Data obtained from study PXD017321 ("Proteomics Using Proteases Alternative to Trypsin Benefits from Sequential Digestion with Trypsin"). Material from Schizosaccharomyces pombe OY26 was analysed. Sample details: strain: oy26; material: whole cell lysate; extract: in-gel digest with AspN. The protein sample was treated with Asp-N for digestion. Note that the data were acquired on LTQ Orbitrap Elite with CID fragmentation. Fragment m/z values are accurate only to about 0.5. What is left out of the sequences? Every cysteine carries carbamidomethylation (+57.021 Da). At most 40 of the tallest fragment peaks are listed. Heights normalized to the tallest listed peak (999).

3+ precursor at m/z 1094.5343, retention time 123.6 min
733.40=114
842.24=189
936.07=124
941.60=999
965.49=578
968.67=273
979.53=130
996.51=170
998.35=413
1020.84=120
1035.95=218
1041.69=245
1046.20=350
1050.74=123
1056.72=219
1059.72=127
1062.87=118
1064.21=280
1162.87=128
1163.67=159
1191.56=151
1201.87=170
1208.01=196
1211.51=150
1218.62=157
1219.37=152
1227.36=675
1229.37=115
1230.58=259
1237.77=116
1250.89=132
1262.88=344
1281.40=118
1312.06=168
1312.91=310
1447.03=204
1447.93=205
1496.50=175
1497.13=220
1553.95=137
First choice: (ac)-DFFNGKEPCKSINPDEAVAYGAAVQAAVLTG
Chance of being right: 0.25
Runners-up: anything else [0.75]
Ion assignments:
m/z 733.40: b12++ or b6-H2O+
m/z 842.24: b23+++
m/z 941.60: b26+++
m/z 965.49: b27+++
m/z 996.51: b17++
m/z 998.35: b28+++
m/z 1035.95: b29+++
m/z 1046.20: b18++
m/z 1191.56: y13+ or b21++
m/z 1201.87: y24++
m/z 1227.36: b22++
m/z 1262.88: b23++
m/z 1312.06: b24++
m/z 1447.03: b27++
m/z 1497.13: b28++